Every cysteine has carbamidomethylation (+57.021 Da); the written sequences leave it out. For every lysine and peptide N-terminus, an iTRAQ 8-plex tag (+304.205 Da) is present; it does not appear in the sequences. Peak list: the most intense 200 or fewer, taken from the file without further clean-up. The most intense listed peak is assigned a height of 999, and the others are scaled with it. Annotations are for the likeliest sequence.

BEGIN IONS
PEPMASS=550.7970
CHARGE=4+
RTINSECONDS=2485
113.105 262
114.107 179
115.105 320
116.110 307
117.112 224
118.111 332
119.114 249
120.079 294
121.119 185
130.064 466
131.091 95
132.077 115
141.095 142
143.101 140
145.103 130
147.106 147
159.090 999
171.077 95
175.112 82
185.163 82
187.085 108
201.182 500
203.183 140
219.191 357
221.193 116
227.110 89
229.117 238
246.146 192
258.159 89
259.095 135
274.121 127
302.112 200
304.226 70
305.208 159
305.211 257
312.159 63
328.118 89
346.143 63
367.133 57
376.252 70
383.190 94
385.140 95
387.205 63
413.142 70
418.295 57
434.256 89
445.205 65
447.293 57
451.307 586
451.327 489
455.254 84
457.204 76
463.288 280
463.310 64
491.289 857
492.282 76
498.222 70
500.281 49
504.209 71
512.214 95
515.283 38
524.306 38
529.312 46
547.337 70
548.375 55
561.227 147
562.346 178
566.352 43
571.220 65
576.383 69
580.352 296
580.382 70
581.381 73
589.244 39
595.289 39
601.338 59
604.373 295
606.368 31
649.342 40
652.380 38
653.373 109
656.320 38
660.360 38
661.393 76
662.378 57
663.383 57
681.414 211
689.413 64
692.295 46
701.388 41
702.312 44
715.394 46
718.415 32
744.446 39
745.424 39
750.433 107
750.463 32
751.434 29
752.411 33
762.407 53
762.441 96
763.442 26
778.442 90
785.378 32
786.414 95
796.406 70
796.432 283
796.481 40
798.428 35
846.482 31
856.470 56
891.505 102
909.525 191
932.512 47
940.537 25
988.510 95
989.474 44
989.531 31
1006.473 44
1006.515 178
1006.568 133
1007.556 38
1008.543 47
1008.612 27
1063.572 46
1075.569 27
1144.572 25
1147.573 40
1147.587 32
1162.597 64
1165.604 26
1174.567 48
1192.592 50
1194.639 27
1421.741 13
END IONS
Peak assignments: 113.11 is tag reporter, 114.11 is tag reporter, 115.11 is tag reporter, 116.11 is tag reporter, 117.11 is tag reporter, 118.11 is tag reporter, 119.11 is tag reporter, 121.12 is tag reporter, 159.09 is immonium W, 305.21 is intact tag, 387.21 is int. WVT, 451.33 is y1, 455.25 is y5++, 463.29 is a1, 491.29 is b1, 562.35 is y2-H2O, 576.38 is a2, 580.35 is y2, 604.37 is b2, 661.39 is b3, 744.45 is b4-H2O, 762.44 is b4, 763.44 is b4 iso1, 891.51 is y5-H2O, 909.53 is y5, 988.51 is b6-H2O, 1006.52 is b6, 1174.57 is b7-H2O, 1192.59 is b7
Top candidate: WIGTEDWVTDIEK
Match confidence: 50%
Next best: WIGTEDWVTDLEK [50%]
The I/L forms fit the peaks equally well.
Measured neutral mass: 2199.159 Da

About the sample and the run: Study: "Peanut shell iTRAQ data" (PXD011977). The analysed material came from Arachis hypogaea. Recorded for this sample: run type: fraction series; material: shell; extract: high-pH reversed-phase peptide fraction; itraq channels: mixed treatment conditions. Protease: trypsin. What were the spectra measured on? TripleTOF 5600.